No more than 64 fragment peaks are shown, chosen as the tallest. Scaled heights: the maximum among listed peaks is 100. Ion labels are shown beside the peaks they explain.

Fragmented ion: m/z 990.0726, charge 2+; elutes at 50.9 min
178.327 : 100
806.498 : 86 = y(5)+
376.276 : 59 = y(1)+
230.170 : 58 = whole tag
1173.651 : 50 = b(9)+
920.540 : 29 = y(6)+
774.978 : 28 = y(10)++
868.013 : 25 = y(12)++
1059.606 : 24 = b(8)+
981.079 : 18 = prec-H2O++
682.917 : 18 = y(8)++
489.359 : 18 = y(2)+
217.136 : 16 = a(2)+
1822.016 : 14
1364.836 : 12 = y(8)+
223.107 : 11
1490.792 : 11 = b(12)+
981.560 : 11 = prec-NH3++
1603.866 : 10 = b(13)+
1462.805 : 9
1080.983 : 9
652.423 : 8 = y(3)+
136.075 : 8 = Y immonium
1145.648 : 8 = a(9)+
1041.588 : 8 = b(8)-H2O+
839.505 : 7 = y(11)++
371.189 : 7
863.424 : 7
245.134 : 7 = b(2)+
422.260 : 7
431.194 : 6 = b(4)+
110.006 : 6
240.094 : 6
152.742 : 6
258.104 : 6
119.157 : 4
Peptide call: MLGEALSK(tmt)NPGYIK(tmt) (99%)
Molecular formula: C84[13C]8H153N19[15N]2O24S | Matched intensity: 73% | Cleavages seen: 9 of 13 | From protein: Prohibitin-2 (PHB2, Q99623) | Species: Homo sapiens

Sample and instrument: Taxonomy: Homo sapiens. The sample: material: cultured cells. Digestion enzyme: trypsin. The mass spectrometer used was Orbitrap Fusion Lumos, with HCD as the fragmentation method.